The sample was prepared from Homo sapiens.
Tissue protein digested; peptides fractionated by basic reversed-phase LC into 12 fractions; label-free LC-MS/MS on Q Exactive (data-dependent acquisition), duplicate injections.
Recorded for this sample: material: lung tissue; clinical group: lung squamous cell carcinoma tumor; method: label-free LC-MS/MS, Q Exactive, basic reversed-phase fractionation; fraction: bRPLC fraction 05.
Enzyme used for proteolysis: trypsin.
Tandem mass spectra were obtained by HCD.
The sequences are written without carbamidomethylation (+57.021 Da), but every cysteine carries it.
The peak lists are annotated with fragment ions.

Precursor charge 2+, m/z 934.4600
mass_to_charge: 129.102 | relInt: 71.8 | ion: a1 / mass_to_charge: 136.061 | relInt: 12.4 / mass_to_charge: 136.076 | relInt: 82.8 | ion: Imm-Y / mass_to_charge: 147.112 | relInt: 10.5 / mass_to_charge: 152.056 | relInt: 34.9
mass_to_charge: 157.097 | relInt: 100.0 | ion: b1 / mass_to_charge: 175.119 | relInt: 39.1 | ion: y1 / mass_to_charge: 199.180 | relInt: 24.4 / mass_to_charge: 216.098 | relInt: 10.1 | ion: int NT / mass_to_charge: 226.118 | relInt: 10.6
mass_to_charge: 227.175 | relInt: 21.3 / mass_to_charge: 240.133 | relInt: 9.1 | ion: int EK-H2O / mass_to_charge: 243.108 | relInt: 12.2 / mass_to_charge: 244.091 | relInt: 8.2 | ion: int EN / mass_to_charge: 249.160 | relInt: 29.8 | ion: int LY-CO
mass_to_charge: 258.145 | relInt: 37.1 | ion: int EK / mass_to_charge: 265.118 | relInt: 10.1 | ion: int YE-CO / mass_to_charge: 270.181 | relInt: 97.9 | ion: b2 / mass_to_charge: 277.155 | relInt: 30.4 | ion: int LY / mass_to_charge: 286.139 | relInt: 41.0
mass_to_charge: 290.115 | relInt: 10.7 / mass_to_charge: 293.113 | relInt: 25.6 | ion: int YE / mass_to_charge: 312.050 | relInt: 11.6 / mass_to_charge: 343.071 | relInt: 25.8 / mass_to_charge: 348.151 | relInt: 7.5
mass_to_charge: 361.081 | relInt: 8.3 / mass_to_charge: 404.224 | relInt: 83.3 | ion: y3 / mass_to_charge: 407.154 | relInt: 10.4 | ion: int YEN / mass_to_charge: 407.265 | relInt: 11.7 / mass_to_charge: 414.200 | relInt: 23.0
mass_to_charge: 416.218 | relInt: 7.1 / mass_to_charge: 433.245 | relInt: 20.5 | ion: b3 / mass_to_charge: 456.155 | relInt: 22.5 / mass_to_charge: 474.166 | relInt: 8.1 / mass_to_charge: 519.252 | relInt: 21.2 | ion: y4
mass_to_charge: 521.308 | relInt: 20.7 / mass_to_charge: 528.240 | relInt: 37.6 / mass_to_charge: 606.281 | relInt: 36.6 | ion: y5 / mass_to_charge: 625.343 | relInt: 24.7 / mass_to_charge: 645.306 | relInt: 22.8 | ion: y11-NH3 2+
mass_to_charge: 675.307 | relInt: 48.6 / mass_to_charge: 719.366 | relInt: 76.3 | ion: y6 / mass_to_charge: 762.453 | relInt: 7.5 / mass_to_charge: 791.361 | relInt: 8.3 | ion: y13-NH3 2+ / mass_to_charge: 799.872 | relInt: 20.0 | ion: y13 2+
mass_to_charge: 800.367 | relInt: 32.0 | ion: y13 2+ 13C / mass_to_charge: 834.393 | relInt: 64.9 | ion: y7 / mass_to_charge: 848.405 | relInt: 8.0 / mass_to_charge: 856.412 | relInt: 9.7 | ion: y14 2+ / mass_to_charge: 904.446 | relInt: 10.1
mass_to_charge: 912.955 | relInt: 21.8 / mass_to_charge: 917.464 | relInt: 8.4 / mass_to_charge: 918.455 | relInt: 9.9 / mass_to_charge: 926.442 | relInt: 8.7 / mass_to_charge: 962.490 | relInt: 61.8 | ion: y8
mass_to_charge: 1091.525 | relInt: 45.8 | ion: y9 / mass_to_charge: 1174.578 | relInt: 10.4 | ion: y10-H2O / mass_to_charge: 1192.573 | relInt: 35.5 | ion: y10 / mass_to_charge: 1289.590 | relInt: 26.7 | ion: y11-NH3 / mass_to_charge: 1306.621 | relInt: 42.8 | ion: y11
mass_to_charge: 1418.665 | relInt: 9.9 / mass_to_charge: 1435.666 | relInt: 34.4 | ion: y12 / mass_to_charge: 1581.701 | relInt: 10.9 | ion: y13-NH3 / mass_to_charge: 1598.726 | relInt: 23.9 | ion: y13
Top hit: [Carbamyl]-LLYENTEKDLSDTQR
Assignment confidence: 99%
Modifications: carbamylation on the N-terminus | Chemical formula: C78H126N22O31 | Precursor error: +5.1 ppm | Matched intensity: 71% | Observed mass: 1866.905 Da | Order taken from the database: T13-Q14